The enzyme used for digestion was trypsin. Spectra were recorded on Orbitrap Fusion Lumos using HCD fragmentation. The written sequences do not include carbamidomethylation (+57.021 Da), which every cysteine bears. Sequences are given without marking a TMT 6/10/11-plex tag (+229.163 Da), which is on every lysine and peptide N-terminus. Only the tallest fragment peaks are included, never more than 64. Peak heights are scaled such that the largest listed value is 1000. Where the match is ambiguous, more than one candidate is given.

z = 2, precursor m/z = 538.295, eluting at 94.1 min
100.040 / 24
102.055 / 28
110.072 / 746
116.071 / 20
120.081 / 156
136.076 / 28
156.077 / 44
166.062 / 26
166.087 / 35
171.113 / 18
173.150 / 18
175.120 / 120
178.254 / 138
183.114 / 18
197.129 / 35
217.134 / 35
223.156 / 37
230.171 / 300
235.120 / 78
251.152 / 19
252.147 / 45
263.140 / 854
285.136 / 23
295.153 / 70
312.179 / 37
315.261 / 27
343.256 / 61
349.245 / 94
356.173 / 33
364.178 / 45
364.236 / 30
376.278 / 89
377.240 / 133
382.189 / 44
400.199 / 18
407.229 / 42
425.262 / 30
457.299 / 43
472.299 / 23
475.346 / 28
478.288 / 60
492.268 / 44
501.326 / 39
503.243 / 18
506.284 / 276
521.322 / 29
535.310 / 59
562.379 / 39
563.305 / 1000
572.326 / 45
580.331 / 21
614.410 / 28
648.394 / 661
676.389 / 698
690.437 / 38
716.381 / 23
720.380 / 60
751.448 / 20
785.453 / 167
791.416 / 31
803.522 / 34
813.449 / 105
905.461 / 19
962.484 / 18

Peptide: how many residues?
The peptide is 7 residues long.

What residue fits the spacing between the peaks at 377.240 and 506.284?
The observed gap, 129.044, agrees with the residue mass of glutamate (E), 129.043.

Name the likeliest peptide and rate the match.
{"FEGIHPF": "98%"}

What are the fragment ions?
166.09 (y1), 263.14 (y2), 400.20 (y3), 377.24 (b1), 506.28 (b2), 563.31 (b3), 676.39 (b4), 813.45 (b5), 407.23 (b5++), 382.19 (y3-H2O), 349.25 (a1), 478.29 (a2), 535.31 (a3), 648.39 (a4), 785.45 (a5), 171.11 (GI internal), 223.16 (IH-CO internal), 235.12 (HP internal), 251.15 (IH internal), 102.06 (E immonium), 110.07 (H immonium), 120.08 (F immonium), 230.17 (tag ion)

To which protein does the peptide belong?
Filamentation induced by cAMP protein Fic (Dhaf_0086, B8FY50), residues 228 to 234.